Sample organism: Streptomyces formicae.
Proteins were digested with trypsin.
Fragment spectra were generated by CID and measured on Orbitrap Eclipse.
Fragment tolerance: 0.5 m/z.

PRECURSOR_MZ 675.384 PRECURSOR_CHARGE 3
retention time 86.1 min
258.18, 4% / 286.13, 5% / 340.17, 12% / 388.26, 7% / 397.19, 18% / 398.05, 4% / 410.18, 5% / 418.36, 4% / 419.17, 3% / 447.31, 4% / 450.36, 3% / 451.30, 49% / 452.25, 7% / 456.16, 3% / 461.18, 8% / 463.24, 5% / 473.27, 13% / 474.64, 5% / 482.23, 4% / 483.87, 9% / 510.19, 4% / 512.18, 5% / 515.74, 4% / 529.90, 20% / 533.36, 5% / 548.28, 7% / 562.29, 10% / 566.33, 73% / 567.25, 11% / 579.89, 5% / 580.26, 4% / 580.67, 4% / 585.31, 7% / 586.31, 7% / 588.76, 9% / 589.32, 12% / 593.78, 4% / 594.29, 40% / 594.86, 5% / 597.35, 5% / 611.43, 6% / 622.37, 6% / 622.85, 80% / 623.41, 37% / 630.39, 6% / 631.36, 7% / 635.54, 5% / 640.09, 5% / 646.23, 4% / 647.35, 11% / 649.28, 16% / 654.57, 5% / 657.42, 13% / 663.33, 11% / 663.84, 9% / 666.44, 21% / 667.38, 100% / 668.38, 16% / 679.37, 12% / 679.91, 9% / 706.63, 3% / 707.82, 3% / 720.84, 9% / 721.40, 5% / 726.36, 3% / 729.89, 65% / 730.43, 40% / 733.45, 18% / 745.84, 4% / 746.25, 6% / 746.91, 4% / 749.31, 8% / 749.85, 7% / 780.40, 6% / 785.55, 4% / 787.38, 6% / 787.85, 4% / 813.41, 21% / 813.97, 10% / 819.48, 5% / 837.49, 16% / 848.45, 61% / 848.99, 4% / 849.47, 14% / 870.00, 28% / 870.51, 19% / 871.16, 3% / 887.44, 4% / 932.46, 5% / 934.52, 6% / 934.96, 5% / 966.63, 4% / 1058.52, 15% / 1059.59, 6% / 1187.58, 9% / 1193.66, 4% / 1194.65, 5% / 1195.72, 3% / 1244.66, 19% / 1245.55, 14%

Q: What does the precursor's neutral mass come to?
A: It is 2023.130 Da, since (m/z − 1.00728) × 3 gives that value.

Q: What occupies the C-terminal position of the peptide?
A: Lysine, i.e. K.

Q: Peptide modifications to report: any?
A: Yes, specifically a TMTpro tag on the N-terminus and a TMTpro tag on K13.

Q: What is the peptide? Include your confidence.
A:
1. [TMTpro]-TDVLDPIEGITDK[TMTpro]	95%

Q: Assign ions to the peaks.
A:
451.30: y1
452.25: y1 M+1
473.27: b6^2
483.87: y6^2
529.90: b7^2
548.28: y2-H2O
566.33: y2
567.25: y2 M+1
589.32: y8^2
594.29: b8^2
622.85: b9^2
649.28: y3-H2O
667.38: y3
668.38: y3 M+1
679.37: b10^2
720.84: b11-H2O^2
729.89: b11^2
733.45: b4
780.40: y4
787.38: b12^2
819.48: y5-H2O
837.49: y5
848.45: b5
966.63: y6
1058.52: b7
1059.59: b7 M+1
1187.58: b8
1244.66: b9
1245.55: b9 M+1

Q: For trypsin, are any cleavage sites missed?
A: Count: 0.

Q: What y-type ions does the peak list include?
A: y1, y2, y3, y4, y5, y6 and y8.